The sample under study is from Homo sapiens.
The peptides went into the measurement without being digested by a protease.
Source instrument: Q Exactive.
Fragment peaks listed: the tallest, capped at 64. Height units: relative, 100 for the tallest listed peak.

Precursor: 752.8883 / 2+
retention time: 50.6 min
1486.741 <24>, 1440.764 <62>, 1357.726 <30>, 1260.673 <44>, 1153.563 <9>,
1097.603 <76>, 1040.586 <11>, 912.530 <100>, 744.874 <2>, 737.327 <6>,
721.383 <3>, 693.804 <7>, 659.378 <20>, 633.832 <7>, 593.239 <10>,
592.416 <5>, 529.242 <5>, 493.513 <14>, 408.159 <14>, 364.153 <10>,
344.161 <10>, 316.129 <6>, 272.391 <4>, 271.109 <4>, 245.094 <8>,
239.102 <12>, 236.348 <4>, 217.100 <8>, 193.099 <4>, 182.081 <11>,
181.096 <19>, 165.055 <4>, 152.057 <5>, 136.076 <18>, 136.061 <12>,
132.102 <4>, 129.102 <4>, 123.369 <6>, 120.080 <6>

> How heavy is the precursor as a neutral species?
1503.762 Da, the result of (m/z minus 1.00728) times 2.

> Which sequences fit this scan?
M[Oxidation]PYGQPRPPILGY
Estimated confidence: 99%

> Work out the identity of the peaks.
136.076 is Imm-Y; 181.096 is b(2)-CH4SO; 182.081 is y(1); 217.100 is a(2); 239.102 is y(2); 245.094 is b(2); 344.161 is b(3)-CH4SO; 408.159 is b(3); 529.242 is b(5)-CH4SO; 593.239 is b(5); 633.832 is b(11)++; 659.378 is y(6); 912.530 is y(8); 1040.586 is y(9); 1097.603 is y(10); 1260.673 is y(11); 1357.726 is y(12)